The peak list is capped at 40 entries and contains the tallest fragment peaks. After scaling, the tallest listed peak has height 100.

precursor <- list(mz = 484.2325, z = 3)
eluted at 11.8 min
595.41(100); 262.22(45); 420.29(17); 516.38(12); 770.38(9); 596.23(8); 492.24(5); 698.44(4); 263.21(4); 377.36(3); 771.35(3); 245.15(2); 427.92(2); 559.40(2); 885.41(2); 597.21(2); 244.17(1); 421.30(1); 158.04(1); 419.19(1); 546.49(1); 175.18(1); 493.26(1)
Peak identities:
175.18 → y(1) +R
262.22 → y(2) +S
516.38 → y(8)++
420.29 → b(1) +[iTRAQ8plex]-D
698.44 → b(3) +YD
427.92 → b(4)++ +R
595.41 → b(7)++ +GYD
245.15 → y(2)-NH3
421.30 → b(1) 13C
Peptide: [iTRAQ8plex]-DYDRGYDSR (99%)
Mods: an iTRAQ 8-plex tag on the N-terminus
Elemental formula: C54[13C]7H91N18[15N]O22
Calculated monoisotopic mass: 1449.6791 Da
Mass error: -2.4 ppm
Intensity explained: 81%
Bonds covered: 5 of 8
Source protein: Eukaryotic translation initiation factor 4B (Eif4b, Q5RKG9)
Location: 265-273
Neutral mass: 1449.676 Da

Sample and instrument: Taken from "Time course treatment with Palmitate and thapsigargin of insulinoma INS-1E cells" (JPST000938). organism=Rattus rattus. The digesting enzyme was trypsin. Run on LTQ Orbitrap Velos, fragmented with CID. Fragments were measured at unit resolution, so match them within 0.5 m/z.